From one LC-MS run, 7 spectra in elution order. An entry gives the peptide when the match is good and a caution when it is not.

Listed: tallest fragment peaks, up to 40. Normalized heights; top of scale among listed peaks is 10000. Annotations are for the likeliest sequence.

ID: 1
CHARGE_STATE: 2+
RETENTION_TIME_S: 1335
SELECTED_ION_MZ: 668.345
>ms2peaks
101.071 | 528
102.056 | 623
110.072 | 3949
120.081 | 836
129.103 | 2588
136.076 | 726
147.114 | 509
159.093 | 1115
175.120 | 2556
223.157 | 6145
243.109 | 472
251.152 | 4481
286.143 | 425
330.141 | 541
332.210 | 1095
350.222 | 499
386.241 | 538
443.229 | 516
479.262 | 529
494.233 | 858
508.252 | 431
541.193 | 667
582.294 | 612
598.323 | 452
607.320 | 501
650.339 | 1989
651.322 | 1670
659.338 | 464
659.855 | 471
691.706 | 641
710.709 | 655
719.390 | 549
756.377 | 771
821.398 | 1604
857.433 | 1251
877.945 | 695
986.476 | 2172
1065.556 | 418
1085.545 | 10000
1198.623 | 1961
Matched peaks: 175.120 is y(1), 756.377 is y(6), 857.433 is y(7), 986.476 is y(8), 1085.545 is y(9), 1198.623 is y(10), 251.152 is b(2), 350.222 is b(3), 479.262 is b(4), 332.210 is b(3)-H2O, 223.157 is a(2), 659.338 is precursor-H2O^2+, 102.056 is E immonium, 110.072 is H immonium, 159.093 is W immonium
Possible sequences:
1. HIVETWLN(-17.03)NAR, long shot
2. HIVETWLNN(-17.03)AR, long shot
Positional isomers that this scan does not fully resolve.
Precursor neutral mass: 1334.675 Da

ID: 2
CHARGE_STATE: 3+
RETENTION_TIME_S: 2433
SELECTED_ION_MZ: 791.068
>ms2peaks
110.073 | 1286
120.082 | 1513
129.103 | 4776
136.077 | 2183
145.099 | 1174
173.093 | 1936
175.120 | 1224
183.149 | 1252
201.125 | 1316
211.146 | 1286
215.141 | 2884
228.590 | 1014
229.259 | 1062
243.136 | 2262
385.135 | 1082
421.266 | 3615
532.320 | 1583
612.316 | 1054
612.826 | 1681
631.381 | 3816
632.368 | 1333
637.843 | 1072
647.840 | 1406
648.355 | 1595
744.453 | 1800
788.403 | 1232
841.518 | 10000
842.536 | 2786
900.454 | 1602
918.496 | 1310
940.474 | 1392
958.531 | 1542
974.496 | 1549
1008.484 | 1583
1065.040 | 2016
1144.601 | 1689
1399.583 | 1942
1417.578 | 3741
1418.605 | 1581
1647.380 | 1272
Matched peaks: 532.320 is y(6), 631.381 is y(7), 744.453 is y(8), 841.518 is y(9), 421.266 is y(9)^2+, 900.454 is y(17)^2+, 1008.484 is y(19)^2+, 1065.040 is y(20)^2+, 243.136 is b(2), 1417.578 is b(12), 129.103 is y(1)-H2O, 612.826 is y(13)-NH3^2+, 1399.583 is b(12)-H2O, 215.141 is a(2), 183.149 is internal-IP-CO, 201.125 is internal-LS, 211.146 is internal-IP, 385.135 is internal-PGDD, 120.082 is F immonium, 136.077 is Y immonium
Possible sequences:
1. ELLSEYEFPGDDIPIVAGSGLK with a sodium ion in place of a proton (+21.982 Da); the site is not settled, toss-up
Precursor neutral mass: 2370.182 Da

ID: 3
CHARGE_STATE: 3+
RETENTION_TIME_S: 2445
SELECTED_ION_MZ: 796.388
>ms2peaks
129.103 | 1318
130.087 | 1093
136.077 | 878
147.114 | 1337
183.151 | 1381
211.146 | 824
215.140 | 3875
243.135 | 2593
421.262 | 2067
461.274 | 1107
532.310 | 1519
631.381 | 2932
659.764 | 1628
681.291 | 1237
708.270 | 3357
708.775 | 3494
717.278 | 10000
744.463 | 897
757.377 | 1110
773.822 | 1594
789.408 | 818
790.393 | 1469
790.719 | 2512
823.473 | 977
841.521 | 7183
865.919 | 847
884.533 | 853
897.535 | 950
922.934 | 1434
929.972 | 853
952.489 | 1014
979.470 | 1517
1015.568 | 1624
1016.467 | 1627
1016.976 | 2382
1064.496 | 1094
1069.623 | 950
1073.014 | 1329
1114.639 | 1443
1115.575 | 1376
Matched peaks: 147.114 is y(1), 461.274 is y(5), 532.310 is y(6), 631.381 is y(7), 744.463 is y(8), 841.521 is y(9), 421.262 is y(9)^2+, 1069.623 is y(11), 1016.467 is y(19)^2+, 1073.014 is y(20)^2+, 243.135 is b(2), 129.103 is y(1)-H2O, 130.087 is y(1)-NH3, 1064.496 is y(20)-NH3^2+, 215.140 is a(2), 790.719 is precursor-NH3^3+, 183.151 is internal-IP-CO, 211.146 is internal-IP, 136.077 is Y immonium, 1016.976 is y(19)^2+ M+1
Possible sequences:
1. ELLSEYEFPGDDIPIVAGSGLK, carrying a calcium ion in place of two protons (+37.947 Da) at an undetermined site, toss-up
Precursor neutral mass: 2386.142 Da

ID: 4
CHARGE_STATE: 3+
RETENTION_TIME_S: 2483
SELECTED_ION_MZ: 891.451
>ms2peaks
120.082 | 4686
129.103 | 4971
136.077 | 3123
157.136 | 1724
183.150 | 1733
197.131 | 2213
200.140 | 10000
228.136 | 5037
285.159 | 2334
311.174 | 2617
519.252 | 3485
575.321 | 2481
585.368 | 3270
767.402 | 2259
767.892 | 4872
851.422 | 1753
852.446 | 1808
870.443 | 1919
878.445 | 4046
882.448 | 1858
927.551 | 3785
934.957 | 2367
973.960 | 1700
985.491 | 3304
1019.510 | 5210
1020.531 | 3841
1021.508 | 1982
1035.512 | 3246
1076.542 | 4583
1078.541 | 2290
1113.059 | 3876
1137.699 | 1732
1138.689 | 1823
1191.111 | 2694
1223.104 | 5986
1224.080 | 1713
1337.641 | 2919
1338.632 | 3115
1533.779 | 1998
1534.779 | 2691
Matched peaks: 585.368 is y(5), 934.957 is y(15)^2+, 985.491 is y(16)^2+, 1113.059 is y(19)^2+, 1223.104 is y(21)^2+, 228.136 is b(2), 285.159 is b(3), 129.103 is y(1)-H2O, 1191.111 is y(21)-CH4SO^2+, 200.140 is a(2), 519.252 is internal-FLEE, 120.082 is F immonium, 136.077 is Y immonium
Possible sequences:
1. NIGYGVVTPQLEEM(+15.99)FLEEPELVK plus a sodium ion in place of a proton (+21.982 Da), site not determined, toss-up
Precursor neutral mass: 2671.331 Da

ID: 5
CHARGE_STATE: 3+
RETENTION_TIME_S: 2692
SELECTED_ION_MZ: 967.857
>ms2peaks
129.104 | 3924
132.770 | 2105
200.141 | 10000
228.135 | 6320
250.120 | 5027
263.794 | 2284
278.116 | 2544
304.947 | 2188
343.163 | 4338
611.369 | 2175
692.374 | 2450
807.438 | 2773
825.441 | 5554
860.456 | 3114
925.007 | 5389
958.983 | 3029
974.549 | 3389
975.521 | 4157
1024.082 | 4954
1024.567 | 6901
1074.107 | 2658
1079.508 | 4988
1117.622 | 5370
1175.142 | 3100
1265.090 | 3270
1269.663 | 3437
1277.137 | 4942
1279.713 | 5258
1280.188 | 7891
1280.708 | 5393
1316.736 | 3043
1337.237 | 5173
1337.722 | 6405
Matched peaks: 1316.736 is y(14), 825.441 is y(17)^2+, 1024.567 is y(21)^2+, 1074.107 is y(22)^2+, 1117.622 is y(23)^2+, 1175.142 is y(24)^2+, 1337.722 is y(27)^2+, 228.135 is b(2), 343.163 is b(3), 129.104 is y(1)-H2O, 200.141 is a(2)
Possible sequences:
1. NIDPLDSVVVTVGQ(+0.98)FSGGVKENVIAGSAK, toss-up
2. NIDPLDSVVVTVGQFSGGVKENVIAGSAK with an M+1 precursor, long shot
3. NIDPLDSVVVTVGQFSGGVKEN(+0.98)VIAGSAK, long shot
Precursor neutral mass: 2900.549 Da

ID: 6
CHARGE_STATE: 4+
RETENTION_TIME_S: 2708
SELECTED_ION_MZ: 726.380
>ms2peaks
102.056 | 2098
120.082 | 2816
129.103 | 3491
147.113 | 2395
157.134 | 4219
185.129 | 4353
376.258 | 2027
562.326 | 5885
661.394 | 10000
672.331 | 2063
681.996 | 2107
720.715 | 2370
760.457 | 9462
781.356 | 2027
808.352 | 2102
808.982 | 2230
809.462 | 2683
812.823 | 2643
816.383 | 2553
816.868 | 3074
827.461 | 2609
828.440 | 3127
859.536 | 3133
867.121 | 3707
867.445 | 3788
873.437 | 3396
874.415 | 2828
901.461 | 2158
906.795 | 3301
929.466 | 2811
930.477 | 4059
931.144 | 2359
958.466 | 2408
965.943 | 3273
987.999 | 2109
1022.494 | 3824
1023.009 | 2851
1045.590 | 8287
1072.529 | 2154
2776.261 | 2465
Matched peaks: 147.113 is y(1), 376.258 is y(3), 562.326 is y(5), 661.394 is y(6), 760.457 is y(7), 859.536 is y(8), 1045.590 is y(10), 906.795 is y(24)^3+, 930.477 is y(25)^3+, 185.129 is b(2), 816.383 is b(14)^2+, 929.466 is b(16)^2+, 1022.494 is b(18)^2+, 681.996 is b(18)^3+, 129.103 is y(1)-H2O, 157.134 is a(2), 102.056 is E immonium, 120.082 is F immonium
Possible sequences:
1. IAW(+31.99)EEAEHASKFAELLGEVVVADTKK, long shot
Precursor neutral mass: 2901.491 Da

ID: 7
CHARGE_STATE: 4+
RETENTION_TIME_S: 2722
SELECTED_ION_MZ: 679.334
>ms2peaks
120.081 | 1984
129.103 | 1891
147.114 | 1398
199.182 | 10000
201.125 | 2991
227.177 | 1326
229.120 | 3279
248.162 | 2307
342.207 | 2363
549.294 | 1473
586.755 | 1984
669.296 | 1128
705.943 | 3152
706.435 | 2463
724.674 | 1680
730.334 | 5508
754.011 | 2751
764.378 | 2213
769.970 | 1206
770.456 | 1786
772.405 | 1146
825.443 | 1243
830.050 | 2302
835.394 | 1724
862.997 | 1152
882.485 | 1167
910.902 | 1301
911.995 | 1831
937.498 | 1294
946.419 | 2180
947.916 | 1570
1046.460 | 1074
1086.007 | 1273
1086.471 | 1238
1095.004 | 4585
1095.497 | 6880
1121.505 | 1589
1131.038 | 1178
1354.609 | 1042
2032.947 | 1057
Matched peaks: 147.114 is y(1), 248.162 is y(2), 549.294 is y(5), 764.378 is y(7), 910.902 is y(17)^2+, 946.419 is y(18)^2+, 1046.460 is y(20)^2+, 1095.004 is y(21)^2+, 227.177 is b(2), 342.207 is b(3), 129.103 is y(1)-H2O, 1086.007 is y(21)-H2O^2+, 1086.471 is y(21)-NH3^2+, 1121.505 is y(22)-H2O^2+, 199.182 is a(2), 201.125 is internal-SI, 229.120 is internal-ID, 120.081 is F immonium, 1095.497 is y(21)^2+ M+1
Possible sequences:
1. LIDLAPSIAGFFDPNNGGLSQTAETK, carrying a calcium ion in place of two protons (+37.947 Da) at an undetermined site, toss-up
Precursor neutral mass: 2713.307 Da

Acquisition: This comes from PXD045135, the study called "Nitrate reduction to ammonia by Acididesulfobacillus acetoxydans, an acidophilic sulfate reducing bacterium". The sample was taken from Acididesulfobacillus acetoxydans. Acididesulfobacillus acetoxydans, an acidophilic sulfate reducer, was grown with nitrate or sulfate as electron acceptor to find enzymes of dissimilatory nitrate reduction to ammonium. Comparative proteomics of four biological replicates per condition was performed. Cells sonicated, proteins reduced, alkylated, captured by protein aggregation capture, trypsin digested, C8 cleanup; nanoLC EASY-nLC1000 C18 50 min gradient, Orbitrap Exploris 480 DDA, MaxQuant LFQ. Conditions of this sample: strain: DSM 29876; material: cells; medium: anoxic basal medium with glycerol and yeast extract; time: mid-exponential phase; treatment: nitrate as electron acceptor (20 mM nitrate). Protease: trypsin. Spectra from Orbitrap Exploris 480, fragmentation method HCD.